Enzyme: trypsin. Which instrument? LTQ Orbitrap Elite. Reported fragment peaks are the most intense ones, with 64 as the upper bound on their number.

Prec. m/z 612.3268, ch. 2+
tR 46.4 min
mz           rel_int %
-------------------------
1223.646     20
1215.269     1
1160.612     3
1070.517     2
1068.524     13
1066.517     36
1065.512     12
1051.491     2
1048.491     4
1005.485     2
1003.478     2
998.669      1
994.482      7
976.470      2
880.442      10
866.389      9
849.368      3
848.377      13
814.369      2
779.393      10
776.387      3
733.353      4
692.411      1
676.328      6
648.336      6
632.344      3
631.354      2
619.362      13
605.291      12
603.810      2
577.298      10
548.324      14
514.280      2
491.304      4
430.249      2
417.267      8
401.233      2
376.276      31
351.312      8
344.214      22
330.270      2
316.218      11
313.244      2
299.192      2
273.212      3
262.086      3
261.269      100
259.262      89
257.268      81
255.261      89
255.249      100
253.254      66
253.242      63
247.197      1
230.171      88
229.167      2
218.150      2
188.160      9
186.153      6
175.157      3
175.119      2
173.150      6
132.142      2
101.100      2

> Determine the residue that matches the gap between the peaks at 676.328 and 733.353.
Observed 57.025, residue mass 57.021, matched to glycine (G).

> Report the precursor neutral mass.
First m/z − 1.00728, then × 2: 1222.639 Da.

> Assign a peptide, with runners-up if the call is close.
#1 (+229.16)-NTC(+57.02)AGDK(+229.16) 99%

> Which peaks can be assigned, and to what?
376.28: y1
491.30: y2
548.32: y3
619.36: y4
779.39: y5
880.44: y6
344.21: b1
605.29: b3
676.33: b4
733.35: b5
848.38: b6
316.22: a1
417.27: a2
577.30: a3
648.34: a4
603.81: precursor-NH3^2+
1223.65: precursor
230.17: intact tag

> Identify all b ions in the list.
b1, b3, b4, b5 and b6.

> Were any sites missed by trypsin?
None.

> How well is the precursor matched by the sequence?
theoretical_mz=612.3264; error=+0.7 ppm.

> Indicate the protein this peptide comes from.
Serine hydroxymethyltransferase (MGAL_10B048734, A0A8B6GKD8), residues 390 to 396.